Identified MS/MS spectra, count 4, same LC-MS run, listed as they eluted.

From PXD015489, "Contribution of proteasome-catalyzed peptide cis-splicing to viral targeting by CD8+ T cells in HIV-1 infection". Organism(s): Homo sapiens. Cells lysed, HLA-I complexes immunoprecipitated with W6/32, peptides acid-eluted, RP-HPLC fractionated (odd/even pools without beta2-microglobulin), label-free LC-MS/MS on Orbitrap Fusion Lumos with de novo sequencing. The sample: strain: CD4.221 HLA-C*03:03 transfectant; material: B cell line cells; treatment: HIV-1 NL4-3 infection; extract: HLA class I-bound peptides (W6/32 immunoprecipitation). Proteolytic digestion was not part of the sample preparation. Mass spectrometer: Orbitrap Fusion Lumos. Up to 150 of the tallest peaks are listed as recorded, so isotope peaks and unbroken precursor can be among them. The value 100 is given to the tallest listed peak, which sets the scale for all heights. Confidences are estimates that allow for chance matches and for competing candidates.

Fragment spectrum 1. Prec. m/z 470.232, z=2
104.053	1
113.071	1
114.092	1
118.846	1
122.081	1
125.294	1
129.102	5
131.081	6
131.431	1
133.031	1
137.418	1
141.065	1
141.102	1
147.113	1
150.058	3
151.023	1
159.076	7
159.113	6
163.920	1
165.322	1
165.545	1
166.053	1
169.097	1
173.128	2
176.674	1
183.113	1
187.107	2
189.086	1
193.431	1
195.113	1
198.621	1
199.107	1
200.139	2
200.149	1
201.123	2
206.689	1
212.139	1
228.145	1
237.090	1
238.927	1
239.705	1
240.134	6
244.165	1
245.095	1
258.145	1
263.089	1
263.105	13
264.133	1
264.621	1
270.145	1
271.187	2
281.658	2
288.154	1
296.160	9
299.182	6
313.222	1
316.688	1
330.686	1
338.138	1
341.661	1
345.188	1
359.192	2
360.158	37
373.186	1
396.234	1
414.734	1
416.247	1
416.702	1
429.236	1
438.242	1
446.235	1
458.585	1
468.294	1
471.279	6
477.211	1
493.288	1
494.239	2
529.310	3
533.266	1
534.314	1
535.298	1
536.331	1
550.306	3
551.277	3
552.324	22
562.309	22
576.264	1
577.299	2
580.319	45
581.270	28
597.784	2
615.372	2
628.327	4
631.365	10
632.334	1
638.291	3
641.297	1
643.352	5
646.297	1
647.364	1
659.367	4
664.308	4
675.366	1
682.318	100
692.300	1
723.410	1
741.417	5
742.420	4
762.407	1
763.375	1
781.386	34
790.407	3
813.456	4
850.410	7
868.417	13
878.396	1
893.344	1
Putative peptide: ASVTSRTSM
Match probability: 99%
Modifications: none; Bonds covered: 8 of 8; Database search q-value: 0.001; Protein: Mitofusin-1 (MFN1, Q8IWA4); Position in protein: 589-597; Protein's organism: Homo sapiens; Order taken from the database: none
Marked peaks: 682.318 y6; 781.386 y7; 581.270 y5; 868.417 y8; 159.076 b2; 850.410 y8-H2O; 240.134 b3-H2O; 131.081 a2; 159.113 int. SV-CO; 664.308 y6-H2O; 150.058 y1; 790.407 b8; 494.239 y4; 201.123 int. VT; 173.128 int. VT-CO; 187.107 int. SV; 359.192 b4; 763.375 y7-H2O; 477.211 y4-NH3; 762.407 a8; 141.065 b2-H2O; 345.188 int. TSR; 341.661 y6++; 237.090 y2; 288.154 int. SVT; 446.235 int. TSRT; 189.086 int. TS; 338.138 y3; 104.053 imm. M; 258.145 b3; 169.097 int. SV-H2O; 270.145 int. SVT-H2O; 183.113 int. VT-H2O

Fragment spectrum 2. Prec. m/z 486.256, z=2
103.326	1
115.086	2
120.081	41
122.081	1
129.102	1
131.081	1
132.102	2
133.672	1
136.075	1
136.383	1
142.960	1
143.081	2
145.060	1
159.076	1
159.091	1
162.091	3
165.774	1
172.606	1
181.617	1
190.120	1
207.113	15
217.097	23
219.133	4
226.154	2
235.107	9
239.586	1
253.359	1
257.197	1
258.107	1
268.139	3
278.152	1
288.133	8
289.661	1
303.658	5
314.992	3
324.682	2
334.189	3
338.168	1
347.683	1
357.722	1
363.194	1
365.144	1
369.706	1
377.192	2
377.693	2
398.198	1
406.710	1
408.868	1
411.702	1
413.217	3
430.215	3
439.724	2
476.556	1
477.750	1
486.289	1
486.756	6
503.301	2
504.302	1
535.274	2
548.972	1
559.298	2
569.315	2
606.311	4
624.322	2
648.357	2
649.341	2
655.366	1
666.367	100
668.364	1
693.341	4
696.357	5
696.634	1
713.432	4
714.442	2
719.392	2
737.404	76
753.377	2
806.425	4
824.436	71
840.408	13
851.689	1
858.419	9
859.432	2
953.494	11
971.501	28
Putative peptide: FSAPRHGSL
Match probability: 99%
Modifications: none; Bonds covered: 8 of 8; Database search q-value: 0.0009; Protein: Large ribosomal subunit protein uL3 (RPL3, P39023); Position in protein: 6-14; Protein's organism: Homo sapiens; Order taken from the database: none
Marked peaks: 666.367 y6; 737.404 y7; 824.436 y8; 120.081 imm. F; 971.501 precursor; 217.097 b2-H2O; 207.113 y4++; 840.408 b8; 235.107 b2; 288.133 b3-H2O; 696.357 b6; 806.425 y8-H2O; 219.133 y2; 413.217 y4; 569.315 y5; 132.102 y1; 535.274 int. PRHGS; 559.298 b5; 719.392 y7-H2O; 649.341 y6-NH3; 324.682 y6-H2O++; 648.357 y6-H2O; 753.377 b7; 377.192 b7++; 668.364 a6; 411.702 b8-H2O++; 278.152 a3; 159.076 int. SA; 145.060 int. GS; 131.081 int. SA-CO

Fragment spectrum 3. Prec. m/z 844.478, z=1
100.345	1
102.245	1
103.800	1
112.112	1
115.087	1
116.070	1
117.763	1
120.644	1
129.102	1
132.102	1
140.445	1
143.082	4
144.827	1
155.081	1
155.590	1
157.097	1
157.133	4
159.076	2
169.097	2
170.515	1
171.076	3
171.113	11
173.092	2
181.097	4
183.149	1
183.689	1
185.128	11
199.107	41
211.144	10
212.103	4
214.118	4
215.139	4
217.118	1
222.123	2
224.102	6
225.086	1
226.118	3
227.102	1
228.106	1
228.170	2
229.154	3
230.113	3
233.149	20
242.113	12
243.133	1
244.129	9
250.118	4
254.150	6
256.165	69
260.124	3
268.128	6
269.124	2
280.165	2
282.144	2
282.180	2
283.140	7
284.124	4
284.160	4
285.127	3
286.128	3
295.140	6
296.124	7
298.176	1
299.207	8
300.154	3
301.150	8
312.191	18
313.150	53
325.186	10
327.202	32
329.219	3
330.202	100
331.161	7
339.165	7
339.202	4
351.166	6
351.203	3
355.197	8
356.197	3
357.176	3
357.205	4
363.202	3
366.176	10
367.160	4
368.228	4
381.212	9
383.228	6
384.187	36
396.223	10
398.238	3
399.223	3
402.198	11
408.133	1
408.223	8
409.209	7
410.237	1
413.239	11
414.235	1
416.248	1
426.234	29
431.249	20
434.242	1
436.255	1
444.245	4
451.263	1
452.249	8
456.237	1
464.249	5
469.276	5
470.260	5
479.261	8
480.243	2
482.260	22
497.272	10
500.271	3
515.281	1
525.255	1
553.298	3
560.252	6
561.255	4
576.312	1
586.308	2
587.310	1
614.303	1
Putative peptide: AAIASTPTL
Match probability: 99%
Modifications: none; Bonds covered: 7 of 8; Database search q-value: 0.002; Protein: N-alpha-acetyltransferase 16, NatA auxiliary subunit (NAA16, Q6N069); Position in protein: 399-407; Protein's organism: Homo sapiens; Order taken from the database: none
Marked peaks: 330.202 y3; 256.165 b3; 327.202 b4; 233.149 y2; 431.249 y4; 312.191 y3-H2O; 242.113 int. AST-H2O; 413.239 y4-H2O; 497.272 b6-H2O; 396.223 b5-H2O; 299.207 a4; 215.139 y2-H2O; 143.082 b2; 500.271 y5-H2O; 260.124 int. AST; 300.154 int. TPT; 357.176 int. ASTP; 282.144 int. TPT-H2O; 228.170 a3; 515.281 b6; 414.235 b5; 132.102 y1; 115.087 a2

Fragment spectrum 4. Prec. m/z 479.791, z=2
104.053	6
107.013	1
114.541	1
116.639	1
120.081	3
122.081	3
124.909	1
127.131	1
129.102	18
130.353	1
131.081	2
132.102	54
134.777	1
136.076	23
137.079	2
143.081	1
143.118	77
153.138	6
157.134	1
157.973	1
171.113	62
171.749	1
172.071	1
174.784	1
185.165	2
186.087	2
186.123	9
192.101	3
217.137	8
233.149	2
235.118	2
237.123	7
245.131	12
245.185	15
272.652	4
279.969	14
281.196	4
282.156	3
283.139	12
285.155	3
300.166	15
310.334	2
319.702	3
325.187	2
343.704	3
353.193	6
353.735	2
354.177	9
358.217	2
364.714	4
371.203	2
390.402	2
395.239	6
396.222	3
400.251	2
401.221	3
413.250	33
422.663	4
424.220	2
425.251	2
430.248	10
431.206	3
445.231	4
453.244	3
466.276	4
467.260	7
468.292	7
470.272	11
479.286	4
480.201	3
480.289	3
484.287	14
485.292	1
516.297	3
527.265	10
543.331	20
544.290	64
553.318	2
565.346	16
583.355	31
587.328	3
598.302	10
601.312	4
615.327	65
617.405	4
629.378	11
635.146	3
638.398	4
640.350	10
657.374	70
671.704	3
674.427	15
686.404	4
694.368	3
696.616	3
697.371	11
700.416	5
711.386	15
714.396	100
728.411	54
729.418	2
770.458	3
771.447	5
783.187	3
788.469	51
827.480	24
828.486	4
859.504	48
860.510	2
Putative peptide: VANGKLMIL
Match probability: 99%
Modifications: none; Bonds covered: 8 of 8; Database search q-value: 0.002; Protein: Cobalamin trafficking protein CblD (MMADHC, Q9H3L0); Position in protein: 168-176; Protein's organism: Homo sapiens; Order taken from the database: none
Marked peaks: 714.396 b7; 143.118 a2; 171.113 b2; 132.102 y1; 788.469 y7; 859.504 y8; 413.250 int. NGKL; 583.355 b6; 827.480 b8; 565.346 b6-H2O; 300.166 int. NGK; 674.427 y6; 245.185 y2; 245.131 int. LM; 470.272 b5; 697.371 b7-NH3; 430.248 int. GKLM; 186.123 int. GK; 217.137 int. LM-CO; 104.053 imm. M; 771.447 y7-NH3; 617.405 y5; 686.404 a7; 828.486 b8 iso1; 453.244 b5-NH3; 285.155 b3; 371.203 int. ANGK; 358.217 y3-H2O; 186.087 int. AN; 860.510 y8 iso1; 172.071 int. NG